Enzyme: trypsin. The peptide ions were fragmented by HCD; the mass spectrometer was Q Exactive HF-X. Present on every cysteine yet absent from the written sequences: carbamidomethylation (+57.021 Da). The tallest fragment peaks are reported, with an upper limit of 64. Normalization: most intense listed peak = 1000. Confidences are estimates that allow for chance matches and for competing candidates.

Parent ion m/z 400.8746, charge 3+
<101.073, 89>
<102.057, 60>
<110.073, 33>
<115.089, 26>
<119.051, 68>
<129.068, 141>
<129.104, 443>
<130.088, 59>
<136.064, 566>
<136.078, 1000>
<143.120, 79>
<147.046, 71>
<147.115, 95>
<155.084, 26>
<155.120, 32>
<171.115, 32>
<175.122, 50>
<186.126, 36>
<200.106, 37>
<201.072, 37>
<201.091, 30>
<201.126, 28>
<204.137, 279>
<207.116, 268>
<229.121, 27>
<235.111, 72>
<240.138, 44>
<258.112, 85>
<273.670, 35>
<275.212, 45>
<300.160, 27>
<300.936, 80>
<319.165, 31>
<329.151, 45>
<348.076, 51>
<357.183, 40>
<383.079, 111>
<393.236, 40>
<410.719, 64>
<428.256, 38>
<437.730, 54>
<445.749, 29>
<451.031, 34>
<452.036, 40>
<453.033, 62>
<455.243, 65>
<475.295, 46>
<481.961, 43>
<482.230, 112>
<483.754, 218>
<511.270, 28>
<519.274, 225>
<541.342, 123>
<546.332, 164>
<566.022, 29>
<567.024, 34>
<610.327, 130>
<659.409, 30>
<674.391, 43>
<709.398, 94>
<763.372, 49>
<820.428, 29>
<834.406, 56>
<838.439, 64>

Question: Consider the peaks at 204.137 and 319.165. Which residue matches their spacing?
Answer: For a gap of 115.028, the match is aspartate (D), with residue mass 115.027.

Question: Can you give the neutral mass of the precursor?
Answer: By the relation M = (m/z − 1.00728) × 3, M is 1199.602 Da.

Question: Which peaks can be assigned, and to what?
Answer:
  147.115 y(1)
  204.137 y(2)
  319.165 y(3)
  482.230 y(4)
  610.327 y(5)
  709.398 y(6)
  838.439 y(7)
  455.243 y(8)(2+)
  483.754 y(9)(2+)
  519.274 y(10)(2+)
  235.111 b(2)
  129.104 y(1)-H2O
  130.088 y(1)-NH3
  186.126 y(2)-H2O
  820.428 y(7)-H2O
  410.719 y(7)-H2O(2+)
  207.116 a(2)
  101.073 AG-CO internal
  129.068 AG internal
  200.106 AGA internal
  201.091 AE internal
  201.126 EV-CO internal
  229.121 EV internal
  258.112 GAE internal
  300.160 AEV internal
  329.151 AGAE internal
  357.183 GAEV internal
  428.256 AEVK internal
  102.057 imm E
  136.078 imm Y

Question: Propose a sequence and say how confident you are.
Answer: YAGAEVKYDGK - 99%